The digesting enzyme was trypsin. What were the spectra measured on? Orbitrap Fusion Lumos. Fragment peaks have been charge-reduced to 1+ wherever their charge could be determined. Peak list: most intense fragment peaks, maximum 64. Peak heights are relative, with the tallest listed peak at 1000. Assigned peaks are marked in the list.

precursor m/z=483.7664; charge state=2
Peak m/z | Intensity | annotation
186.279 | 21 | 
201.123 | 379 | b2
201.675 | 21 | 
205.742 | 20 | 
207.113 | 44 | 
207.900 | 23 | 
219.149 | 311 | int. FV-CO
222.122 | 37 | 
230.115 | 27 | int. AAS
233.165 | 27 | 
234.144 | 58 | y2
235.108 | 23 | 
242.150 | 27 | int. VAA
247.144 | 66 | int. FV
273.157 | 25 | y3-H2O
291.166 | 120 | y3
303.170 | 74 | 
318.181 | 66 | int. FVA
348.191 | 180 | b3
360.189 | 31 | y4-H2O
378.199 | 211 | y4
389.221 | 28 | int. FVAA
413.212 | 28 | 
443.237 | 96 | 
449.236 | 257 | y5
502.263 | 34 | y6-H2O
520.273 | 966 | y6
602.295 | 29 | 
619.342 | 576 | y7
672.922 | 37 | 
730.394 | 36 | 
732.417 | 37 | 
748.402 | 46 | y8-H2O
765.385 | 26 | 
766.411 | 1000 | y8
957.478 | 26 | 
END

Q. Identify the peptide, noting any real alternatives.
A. {"SLFVAASGSK": "very strong"}

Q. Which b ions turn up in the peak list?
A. b2 and b3.

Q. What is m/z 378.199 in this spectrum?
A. That's y4 at m/z 378.199, in other words the last 4 residues (SGSK), charge 1+.